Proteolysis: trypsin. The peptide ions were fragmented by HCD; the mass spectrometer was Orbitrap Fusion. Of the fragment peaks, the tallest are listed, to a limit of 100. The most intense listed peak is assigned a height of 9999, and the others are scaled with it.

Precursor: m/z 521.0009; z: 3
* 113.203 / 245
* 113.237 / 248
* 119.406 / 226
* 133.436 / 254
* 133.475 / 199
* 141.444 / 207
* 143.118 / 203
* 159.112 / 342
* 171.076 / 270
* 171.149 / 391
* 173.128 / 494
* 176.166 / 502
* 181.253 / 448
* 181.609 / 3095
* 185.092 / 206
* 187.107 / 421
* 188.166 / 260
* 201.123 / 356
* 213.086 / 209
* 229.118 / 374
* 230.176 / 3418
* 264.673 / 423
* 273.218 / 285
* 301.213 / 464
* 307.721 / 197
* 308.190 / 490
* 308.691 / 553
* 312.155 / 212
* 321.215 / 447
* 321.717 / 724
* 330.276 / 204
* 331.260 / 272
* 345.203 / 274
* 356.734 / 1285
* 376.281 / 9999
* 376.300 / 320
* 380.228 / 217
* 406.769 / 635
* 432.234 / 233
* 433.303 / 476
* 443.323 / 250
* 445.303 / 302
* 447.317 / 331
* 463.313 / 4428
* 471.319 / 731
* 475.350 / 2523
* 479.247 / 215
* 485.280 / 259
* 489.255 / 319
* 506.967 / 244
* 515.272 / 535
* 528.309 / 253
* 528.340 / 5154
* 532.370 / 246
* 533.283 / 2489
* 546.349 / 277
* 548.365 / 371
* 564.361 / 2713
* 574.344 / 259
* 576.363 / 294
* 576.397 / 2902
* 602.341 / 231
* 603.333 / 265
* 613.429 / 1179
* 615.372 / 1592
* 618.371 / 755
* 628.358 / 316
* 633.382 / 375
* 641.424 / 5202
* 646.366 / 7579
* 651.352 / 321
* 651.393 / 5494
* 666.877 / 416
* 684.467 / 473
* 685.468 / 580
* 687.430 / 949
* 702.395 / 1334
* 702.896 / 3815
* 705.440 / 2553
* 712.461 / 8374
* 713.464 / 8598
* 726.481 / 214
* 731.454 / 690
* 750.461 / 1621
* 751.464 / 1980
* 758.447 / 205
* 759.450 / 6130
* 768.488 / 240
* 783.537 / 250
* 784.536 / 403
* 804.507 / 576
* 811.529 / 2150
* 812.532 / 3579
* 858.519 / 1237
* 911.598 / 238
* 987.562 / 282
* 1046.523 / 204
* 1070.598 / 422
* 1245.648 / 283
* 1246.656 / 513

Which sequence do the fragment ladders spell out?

The precursor at m/z 521.0009 with charge 3+ has a neutral mass of 1559.981 Da.

y ladder as read from the C-terminus, with water plus a proton (19.018) as the base:
y1 376.281: +357.263 = K(+229.16)
y2 463.313: +87.032 = S
y3 564.361: +101.048 = T
y4 651.393: +87.032 = S
y5 750.461: +99.068 = V
Last y ion to whole peptide (MH+): 810.53 = an unassigned stretch

Starting from a proton (1.007), the b series reads from the N-terminus:
b1 301.213: +300.206 = A with the terminal +229.16
b3 471.319: +170.106 = maybe A + V, or G + L/I; order not shown
b4 528.340: +57.021 = G
b5 641.424: +113.084 = L/I
b6 712.461: +71.037 = A
b7 811.529: +99.068 = V

Reading, N- to C-terminus: (+229.16)-A<gap 170.106>GLAVVSTSK(+229.16) (unresolved stretches are given as masses). L stands for leucine or isoleucine, which have the same mass.

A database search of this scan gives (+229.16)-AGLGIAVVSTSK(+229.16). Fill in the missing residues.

170.106 = GL (calculated 170.106)
The peptide's calculated mass is 1559.965 Da.

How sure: confident, 99%
Ions assigned:
ion	m/z
y1	376.281
b6	712.461
y4	651.393
b5	641.424
b4	528.340
y2	463.313
y3	564.361
b7	811.529
y5	750.461
a5	613.429
b3	471.319
a6	684.467
b1	301.213
y4-18	633.382
y2-18	445.303
a1	273.218
y3-18	546.349
a7	783.537
a3	443.323